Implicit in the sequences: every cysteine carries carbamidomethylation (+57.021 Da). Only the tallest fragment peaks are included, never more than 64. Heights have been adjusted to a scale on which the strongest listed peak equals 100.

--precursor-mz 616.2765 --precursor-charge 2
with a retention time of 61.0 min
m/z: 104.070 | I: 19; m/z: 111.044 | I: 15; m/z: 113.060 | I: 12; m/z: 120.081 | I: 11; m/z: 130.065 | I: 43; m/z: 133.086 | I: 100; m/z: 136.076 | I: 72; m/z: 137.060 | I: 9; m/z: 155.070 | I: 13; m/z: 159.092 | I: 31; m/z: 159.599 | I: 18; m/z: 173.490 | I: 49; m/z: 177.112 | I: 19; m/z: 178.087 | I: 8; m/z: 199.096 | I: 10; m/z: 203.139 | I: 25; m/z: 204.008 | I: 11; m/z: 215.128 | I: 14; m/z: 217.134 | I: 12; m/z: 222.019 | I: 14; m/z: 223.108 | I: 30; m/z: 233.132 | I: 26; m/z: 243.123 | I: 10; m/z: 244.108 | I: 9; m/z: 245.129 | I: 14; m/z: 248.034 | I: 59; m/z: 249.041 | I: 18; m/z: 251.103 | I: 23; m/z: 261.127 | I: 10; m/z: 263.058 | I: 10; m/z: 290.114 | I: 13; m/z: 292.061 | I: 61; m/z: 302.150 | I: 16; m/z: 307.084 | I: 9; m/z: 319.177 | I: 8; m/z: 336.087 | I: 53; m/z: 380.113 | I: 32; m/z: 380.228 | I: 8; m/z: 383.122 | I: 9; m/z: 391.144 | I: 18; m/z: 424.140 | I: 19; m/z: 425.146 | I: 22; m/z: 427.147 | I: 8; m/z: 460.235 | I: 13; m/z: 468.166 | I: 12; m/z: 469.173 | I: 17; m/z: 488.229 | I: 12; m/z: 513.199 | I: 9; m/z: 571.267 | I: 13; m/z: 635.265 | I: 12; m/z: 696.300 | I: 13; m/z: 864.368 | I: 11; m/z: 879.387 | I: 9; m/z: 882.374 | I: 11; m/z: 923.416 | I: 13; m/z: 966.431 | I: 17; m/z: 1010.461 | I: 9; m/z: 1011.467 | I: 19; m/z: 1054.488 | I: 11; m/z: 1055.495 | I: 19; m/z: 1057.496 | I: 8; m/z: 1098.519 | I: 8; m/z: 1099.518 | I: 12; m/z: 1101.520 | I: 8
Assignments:
y2 +IA 203.139
b2 +YS 251.103
b7 696.300
b8 +W 882.374
b3-18 290.114
b8-18 864.368
a2 223.108
immonium F 120.081
immonium Y 136.076
immonium W 159.092
Potential peptides:
1. YSGSPFGWM(ox)IA [70%]

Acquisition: Cleaved with trypsin. Setup: Orbitrap Fusion, HCD.